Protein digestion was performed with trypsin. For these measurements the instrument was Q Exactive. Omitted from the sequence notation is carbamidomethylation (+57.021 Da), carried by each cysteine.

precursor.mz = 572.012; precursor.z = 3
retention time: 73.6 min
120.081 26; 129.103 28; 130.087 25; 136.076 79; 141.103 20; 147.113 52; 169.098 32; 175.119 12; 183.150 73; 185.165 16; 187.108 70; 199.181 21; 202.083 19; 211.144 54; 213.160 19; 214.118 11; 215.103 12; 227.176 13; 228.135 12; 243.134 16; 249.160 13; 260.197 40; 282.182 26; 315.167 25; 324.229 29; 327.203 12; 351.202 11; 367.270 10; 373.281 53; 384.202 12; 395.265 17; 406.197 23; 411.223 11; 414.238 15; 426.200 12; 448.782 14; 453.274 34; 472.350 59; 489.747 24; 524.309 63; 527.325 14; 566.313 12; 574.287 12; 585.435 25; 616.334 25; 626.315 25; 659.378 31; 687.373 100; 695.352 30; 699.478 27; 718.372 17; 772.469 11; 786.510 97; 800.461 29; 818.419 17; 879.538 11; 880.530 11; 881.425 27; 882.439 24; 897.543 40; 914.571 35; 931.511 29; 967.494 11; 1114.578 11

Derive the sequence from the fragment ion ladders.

The precursor at m/z 572.012, charge 3+, has a neutral mass of 1713.014 Da.

y ions: C-terminus first, starting mass water plus a proton (19.018):
y1 147.113: +128.095 = K
y2 260.197: +113.084 = L/I
y3 373.281: +113.084 = L/I
y4 472.350: +99.069 = V
y5 585.435: +113.085 = L/I
y6 699.478: +114.043 = N
y7 786.510: +87.032 = S
y8 914.571: +128.061 = Q
Gap between the last y ion and the whole peptide (MH+): 799.45 = residues not identified by this step

b series, read from the N-terminus, starting from a proton (1.007):
b2 169.098: +168.091 = a gap, perhaps A + P
b3 282.182: +113.084 = L/I
b4 395.265: +113.083 = L/I
b5 524.309: +129.044 = E
b6 687.373: +163.064 = Y
b7 800.461: +113.088 = L/I

That gives (168.091 Da)LLEYLQSNLVLLK; these steps do not settle the rest. Each L may be isoleucine.

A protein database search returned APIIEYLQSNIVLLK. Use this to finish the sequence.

168.091 = AP (calculated 168.090)
The whole peptide comes to 1713.008 Da, against 1713.014 measured.

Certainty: 0.99
Peak annotations: y1-H2O = 129.103; y1-NH3 = 130.087; Y immonium = 136.076; a2 = 141.103; y1 = 147.113; b2 = 169.098; int. PI-CO = 183.150; int. IV-CO = 185.165; int. II-CO = 199.181; int. SN = 202.083; int. PI = 211.144; int. IV = 213.160; int. II = 227.176; int. NI = 228.135; int. IE = 243.134; y2 = 260.197; b3 = 282.182; int. SNI = 315.167; int. PII = 324.229; int. NIV = 327.203; a4 = 367.270; y3 = 373.281; b4 = 395.265; int. IEY = 406.197; int. SNIV = 414.238; y8-H2O++ = 448.782; int. PIIE = 453.274; y4 = 472.350; b5 = 524.309; y5 = 585.435; int. PIIEY = 616.334; a6 = 659.378; b6 = 687.373; y6 = 699.478; a7 = 772.469; y7 = 786.510; b7 = 800.461; y8-NH3 = 897.543; y8 = 914.571